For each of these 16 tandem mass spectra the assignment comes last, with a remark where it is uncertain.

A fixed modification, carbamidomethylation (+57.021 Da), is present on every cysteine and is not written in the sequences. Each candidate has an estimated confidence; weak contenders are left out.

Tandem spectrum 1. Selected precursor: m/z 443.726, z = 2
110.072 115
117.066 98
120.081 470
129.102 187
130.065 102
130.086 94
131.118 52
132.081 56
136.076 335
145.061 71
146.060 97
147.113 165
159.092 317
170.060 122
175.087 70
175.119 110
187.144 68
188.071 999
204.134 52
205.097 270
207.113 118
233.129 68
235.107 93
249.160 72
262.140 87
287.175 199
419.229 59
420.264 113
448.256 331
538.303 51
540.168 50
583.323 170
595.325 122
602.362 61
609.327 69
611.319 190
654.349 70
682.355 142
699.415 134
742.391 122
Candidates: unidentified

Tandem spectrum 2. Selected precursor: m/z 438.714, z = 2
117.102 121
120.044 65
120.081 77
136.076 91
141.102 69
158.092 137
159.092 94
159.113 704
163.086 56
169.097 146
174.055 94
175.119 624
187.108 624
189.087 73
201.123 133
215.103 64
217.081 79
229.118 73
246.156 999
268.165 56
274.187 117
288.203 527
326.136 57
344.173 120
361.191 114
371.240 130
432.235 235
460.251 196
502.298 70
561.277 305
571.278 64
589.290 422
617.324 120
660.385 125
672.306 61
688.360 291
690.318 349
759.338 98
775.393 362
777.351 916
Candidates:
1) VSEEAWR (0.90)
Annotation: 777.351 (y6), 159.113 (a2), 175.119 (y1), 187.108 (b2), 690.318 (y5), 561.277 (y4), 432.235 (y3), 169.097 (b2-H2O), 158.092 (y1-NH3), 344.173 (y2-NH3), 759.338 (y6-H2O), 159.092 (W immonium), 217.081 (internal SE), 189.087 (internal SE-CO), 672.306 (y5-H2O)

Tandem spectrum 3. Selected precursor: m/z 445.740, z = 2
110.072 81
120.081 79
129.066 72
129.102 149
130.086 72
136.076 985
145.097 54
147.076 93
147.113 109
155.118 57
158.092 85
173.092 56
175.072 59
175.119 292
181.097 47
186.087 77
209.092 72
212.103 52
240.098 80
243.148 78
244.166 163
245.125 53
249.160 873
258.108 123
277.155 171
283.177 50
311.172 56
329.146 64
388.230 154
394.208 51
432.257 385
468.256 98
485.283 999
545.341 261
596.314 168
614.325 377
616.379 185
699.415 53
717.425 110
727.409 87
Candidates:
1) YIEPGGVR (0.95)
Annotation: 485.283 (y5), 136.076 (Y immonium), 249.160 (a2), 614.325 (y6), 175.119 (y1), 277.155 (b2), 596.314 (y6-H2O), 388.230 (y4), 468.256 (y5-NH3), 727.409 (y7), 158.092 (y1-NH3), 243.148 (y5++), 311.172 (internal PGGV), 212.103 (internal PGG)

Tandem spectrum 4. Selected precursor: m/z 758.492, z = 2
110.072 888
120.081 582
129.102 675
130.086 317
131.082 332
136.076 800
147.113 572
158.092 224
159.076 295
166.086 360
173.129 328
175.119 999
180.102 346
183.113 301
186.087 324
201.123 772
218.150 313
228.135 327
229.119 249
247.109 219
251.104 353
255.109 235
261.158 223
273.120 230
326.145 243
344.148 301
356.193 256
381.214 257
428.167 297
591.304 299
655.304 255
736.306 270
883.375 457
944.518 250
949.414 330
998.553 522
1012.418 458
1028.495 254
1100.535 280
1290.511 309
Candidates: unidentified

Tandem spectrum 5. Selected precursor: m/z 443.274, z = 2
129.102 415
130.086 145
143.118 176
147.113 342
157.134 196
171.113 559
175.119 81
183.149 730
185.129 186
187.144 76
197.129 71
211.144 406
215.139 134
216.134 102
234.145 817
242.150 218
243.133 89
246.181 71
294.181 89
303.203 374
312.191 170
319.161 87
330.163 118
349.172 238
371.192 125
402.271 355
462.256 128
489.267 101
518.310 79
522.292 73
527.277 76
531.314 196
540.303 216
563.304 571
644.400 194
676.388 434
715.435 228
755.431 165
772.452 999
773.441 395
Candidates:
1) LGALEVGVK (0.99)
Annotation: 772.452 (y8), 171.113 (b2), 129.102 (y1-H2O), 303.203 (y3), 402.271 (y4), 147.113 (y1), 715.435 (y7), 242.150 (b3), 531.314 (y5), 644.400 (y6), 143.118 (a2), 755.431 (y8-NH3), 130.086 (y1-NH3), 371.192 (internal GALE), 246.181 (y2)

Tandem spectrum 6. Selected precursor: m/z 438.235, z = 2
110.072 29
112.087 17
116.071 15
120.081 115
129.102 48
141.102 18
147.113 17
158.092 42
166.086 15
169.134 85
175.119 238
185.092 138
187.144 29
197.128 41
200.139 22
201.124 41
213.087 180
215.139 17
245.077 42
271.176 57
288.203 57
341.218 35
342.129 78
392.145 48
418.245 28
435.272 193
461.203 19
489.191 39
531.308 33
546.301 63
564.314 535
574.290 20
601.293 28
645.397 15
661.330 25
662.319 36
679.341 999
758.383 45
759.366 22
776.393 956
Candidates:
1) VPDEFLR (0.98)
Annotation: 679.341 (y5), 776.393 (y6), 564.314 (y4), 175.119 (y1), 435.272 (y3), 213.087 (internal PD), 185.092 (internal PD-CO), 120.081 (F immonium), 169.134 (a2), 342.129 (internal PDE), 546.301 (y4-H2O), 288.203 (y2), 271.176 (y2-NH3), 392.145 (internal DEF), 758.383 (y6-H2O), 158.092 (y1-NH3), 245.077 (internal DE), 197.128 (b2), 662.319 (y5-NH3), 418.245 (y3-NH3), 661.330 (y5-H2O), 759.366 (y6-NH3), 112.087 (R-NH3 immonium)

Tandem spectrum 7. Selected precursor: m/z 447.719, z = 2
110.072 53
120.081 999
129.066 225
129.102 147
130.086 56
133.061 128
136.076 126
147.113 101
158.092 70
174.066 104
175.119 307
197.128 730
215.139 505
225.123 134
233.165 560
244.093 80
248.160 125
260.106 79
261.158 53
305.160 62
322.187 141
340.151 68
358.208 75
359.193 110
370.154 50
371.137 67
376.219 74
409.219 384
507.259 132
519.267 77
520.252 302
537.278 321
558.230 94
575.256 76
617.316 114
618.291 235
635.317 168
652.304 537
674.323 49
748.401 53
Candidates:
1) EIDQSFR (0.95)
Annotation: 120.081 (F immonium), 652.304 (y5), 215.139 (a2), 409.219 (y3), 537.278 (y4), 175.119 (y1), 520.252 (y4-NH3), 322.187 (y2), 225.123 (b2-H2O), 244.093 (internal DQ), 519.267 (y4-H2O), 158.092 (y1-NH3), 340.151 (b3-H2O), 305.160 (y2-NH3)

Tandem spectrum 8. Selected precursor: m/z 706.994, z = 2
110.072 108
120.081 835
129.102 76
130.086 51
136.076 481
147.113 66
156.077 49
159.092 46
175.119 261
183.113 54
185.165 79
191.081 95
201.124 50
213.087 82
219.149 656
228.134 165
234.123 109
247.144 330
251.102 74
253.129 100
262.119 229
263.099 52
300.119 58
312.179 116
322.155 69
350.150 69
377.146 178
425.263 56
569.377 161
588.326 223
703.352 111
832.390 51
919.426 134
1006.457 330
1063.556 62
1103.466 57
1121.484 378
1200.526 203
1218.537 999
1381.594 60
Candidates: no peptide assigned

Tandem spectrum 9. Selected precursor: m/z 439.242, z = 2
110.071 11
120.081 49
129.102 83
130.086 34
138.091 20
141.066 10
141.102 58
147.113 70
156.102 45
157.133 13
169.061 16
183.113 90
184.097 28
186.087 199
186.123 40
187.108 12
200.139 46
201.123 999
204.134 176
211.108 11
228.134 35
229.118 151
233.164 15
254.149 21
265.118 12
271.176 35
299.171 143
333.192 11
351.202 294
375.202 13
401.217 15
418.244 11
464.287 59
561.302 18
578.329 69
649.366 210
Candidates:
1) DLANIFGK (0.99)
Annotation: 201.123 (a2), 351.202 (y3), 649.366 (y6), 186.087 (internal AN), 204.134 (y2), 229.118 (b2), 299.171 (internal LAN), 129.102 (y1-H2O), 147.113 (y1), 578.329 (y5), 464.287 (y4), 120.081 (F immonium), 200.139 (internal NI-CO), 186.123 (y2-H2O), 228.134 (internal NI), 130.086 (y1-NH3), 561.302 (y5-NH3), 375.202 (internal NIF), 187.108 (y2-NH3), 211.108 (b2-H2O), 333.192 (y3-H2O)

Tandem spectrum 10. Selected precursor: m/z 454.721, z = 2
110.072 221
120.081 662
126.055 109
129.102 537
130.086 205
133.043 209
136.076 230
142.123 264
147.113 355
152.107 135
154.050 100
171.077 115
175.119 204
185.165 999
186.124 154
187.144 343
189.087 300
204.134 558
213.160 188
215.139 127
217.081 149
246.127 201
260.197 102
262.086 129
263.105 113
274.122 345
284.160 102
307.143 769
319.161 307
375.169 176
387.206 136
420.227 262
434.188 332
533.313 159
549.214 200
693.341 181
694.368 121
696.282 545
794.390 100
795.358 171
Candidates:
1) IVFDDDGK (0.99)
Annotation: 185.165 (a2), 120.081 (F immonium), 204.134 (y2), 696.282 (y6), 129.102 (y1-H2O), 147.113 (y1), 434.188 (y4), 319.161 (y3), 130.086 (y1-NH3), 549.214 (y5), 213.160 (b2), 795.358 (y7), 186.124 (y2-H2O), 263.105 (internal FD)

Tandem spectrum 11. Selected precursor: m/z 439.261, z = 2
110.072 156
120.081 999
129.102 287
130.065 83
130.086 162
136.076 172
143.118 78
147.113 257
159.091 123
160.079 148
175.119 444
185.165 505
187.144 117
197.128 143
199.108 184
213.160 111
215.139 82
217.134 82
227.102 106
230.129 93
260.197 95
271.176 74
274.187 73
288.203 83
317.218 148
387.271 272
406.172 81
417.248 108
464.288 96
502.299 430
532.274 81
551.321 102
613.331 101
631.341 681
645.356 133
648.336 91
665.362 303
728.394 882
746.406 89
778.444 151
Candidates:
1) VLNSFGLK (0.99)
Annotation: 120.081 (F immonium), 185.165 (a2), 665.362 (y6), 129.102 (y1-H2O), 147.113 (y1), 130.086 (y1-NH3), 778.444 (y7), 317.218 (y3), 213.160 (b2), 551.321 (y5), 464.288 (y4), 260.197 (y2), 648.336 (y6-NH3), 406.172 (internal NSFG)

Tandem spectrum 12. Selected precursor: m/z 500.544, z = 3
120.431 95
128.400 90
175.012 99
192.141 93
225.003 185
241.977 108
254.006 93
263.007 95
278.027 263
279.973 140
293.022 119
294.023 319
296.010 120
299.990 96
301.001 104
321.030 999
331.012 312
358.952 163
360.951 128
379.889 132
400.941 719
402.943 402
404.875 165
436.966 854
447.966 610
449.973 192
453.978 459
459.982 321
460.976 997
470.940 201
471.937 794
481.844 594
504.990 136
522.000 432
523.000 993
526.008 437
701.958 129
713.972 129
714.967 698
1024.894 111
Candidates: unidentified

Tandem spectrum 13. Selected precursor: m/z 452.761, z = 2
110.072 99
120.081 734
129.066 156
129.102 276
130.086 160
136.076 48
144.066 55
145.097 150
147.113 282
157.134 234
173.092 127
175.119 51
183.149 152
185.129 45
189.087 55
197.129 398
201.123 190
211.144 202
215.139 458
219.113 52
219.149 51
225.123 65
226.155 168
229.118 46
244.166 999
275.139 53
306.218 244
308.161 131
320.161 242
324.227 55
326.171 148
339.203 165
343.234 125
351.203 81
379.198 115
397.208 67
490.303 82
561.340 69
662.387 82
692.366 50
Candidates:
1) EITAFVPK (0.99)
Annotation: 244.166 (y2), 120.081 (F immonium), 215.139 (a2), 197.129 (internal VP), 147.113 (y1), 129.102 (y1-H2O), 320.161 (internal TAF), 226.155 (y2-H2O), 130.086 (y1-NH3), 145.097 (internal TA-CO), 326.171 (b3-H2O), 173.092 (internal TA), 343.234 (y3), 490.303 (y4), 662.387 (y6), 561.340 (y5), 397.208 (b4-H2O), 225.123 (b2-H2O), 219.113 (internal AF)

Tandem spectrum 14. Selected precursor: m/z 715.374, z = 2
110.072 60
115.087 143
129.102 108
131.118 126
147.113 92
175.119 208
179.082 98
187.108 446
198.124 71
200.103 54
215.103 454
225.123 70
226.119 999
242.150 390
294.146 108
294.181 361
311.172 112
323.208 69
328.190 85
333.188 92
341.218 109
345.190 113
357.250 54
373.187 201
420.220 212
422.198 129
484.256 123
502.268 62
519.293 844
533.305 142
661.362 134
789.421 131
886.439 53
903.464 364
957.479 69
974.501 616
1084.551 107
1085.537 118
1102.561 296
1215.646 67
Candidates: unassigned

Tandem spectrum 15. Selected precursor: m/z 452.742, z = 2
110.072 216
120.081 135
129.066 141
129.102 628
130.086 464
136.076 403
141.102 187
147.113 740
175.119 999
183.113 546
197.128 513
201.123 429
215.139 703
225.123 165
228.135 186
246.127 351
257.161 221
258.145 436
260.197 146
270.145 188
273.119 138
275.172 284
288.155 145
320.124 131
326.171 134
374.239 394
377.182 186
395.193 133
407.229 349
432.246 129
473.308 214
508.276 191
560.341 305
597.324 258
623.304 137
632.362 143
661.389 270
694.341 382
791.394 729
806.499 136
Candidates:
1) LPADTPYK (0.95)
Annotation: 147.113 (y1), 791.394 (y7), 129.102 (y1-H2O), 130.086 (y1-NH3), 136.076 (Y immonium), 694.341 (y6), 246.127 (y4-NH3++), 407.229 (y3), 508.276 (y4), 623.304 (y5)

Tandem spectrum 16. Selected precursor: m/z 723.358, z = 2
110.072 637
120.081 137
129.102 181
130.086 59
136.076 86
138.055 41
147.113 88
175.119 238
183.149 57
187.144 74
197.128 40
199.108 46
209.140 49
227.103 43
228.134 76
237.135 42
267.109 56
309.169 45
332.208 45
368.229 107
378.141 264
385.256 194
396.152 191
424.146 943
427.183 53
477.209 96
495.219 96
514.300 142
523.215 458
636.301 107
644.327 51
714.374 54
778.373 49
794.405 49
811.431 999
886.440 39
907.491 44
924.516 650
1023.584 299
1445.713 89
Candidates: no peptide assigned

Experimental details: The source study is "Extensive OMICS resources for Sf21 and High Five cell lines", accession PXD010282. Organisms in this study: Spodoptera frugiperda and Trichoplusia ni. Digestion: trypsin. Fragments with a clear isotope pattern were recalculated as singly charged ions.